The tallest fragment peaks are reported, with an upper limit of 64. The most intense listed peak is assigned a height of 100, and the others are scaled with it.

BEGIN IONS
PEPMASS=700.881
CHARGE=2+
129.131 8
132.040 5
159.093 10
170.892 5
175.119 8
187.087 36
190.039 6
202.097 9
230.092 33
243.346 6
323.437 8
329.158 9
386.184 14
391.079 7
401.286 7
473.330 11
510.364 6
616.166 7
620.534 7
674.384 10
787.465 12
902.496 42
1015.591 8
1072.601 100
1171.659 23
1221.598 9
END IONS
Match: (carb)-WVGLDLTEGVLR
Confidence: 85%
Mods: carbamylation on the N-terminus
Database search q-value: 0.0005
Observed mass: 1399.747 Da
Order taken from the database: T7-L11
Labelled peaks:
  159.093 immonium W
  175.119 y1
  202.097 a1
  230.092 b1
  329.158 b2
  386.184 b3
  674.384 y6
  787.465 y7
  902.496 y8
  1015.591 y9
  1072.601 y10
  1171.659 y11

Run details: The study's record names Spodoptera frugiperda and Trichoplusia ni. The sample: strain: High Five; material: cells; extract: tryptic peptides, high pH reversed-phase prefractionated; method: MaxQuant Andromeda peak list, HCD FTMS. The proteins were cleaved with trypsin. Fragment peaks have been charge-reduced to 1+ wherever their charge could be determined.